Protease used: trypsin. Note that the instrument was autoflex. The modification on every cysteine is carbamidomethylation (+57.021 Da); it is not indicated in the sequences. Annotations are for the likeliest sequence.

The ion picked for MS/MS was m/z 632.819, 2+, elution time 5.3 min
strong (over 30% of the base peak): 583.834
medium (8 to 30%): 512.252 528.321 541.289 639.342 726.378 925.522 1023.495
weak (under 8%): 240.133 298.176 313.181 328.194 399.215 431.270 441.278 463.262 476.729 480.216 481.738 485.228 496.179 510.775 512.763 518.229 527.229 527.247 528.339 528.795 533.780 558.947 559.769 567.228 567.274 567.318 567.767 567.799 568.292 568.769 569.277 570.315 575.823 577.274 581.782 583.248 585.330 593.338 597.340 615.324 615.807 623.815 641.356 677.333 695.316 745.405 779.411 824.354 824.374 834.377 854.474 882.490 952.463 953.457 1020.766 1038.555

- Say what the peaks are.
  m/z 313.181: b3
m/z 328.194: int QAK
m/z 431.270: y3
m/z 441.278: b4
m/z 463.262: y8-H3PO4++
m/z 476.729: y7++
m/z 496.179: int AKES(ph)
m/z 510.775: b9-H3PO4++
m/z 512.252: y8++
m/z 528.321: y4
m/z 559.769: b9++
m/z 567.274: y9-H2O++
m/z 567.767: y9-NH3++
m/z 570.315: b5
m/z 583.834: precursor-H3PO4++
m/z 597.340: y5-H3PO4
m/z 623.815: precursor-H2O++
m/z 639.342: b6-H3PO4
m/z 695.316: y5
m/z 726.378: y6-H3PO4
m/z 824.374: y6
m/z 834.377: b7
m/z 854.474: y7-H3PO4
m/z 925.522: y8-H3PO4
m/z 952.463: y7
m/z 1023.495: y8

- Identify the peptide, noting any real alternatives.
  #1 LQAKES(ph)PQRK (confidence 0.99)

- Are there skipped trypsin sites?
  2 missed: after K4 and R9.

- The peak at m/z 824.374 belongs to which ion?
  It is y6 at m/z 824.374: the last 6 residues (ESPQRK), charge 1+.

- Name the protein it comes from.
  WD repeat-containing protein 43 (WDR43, Q15061), residues 72 to 81.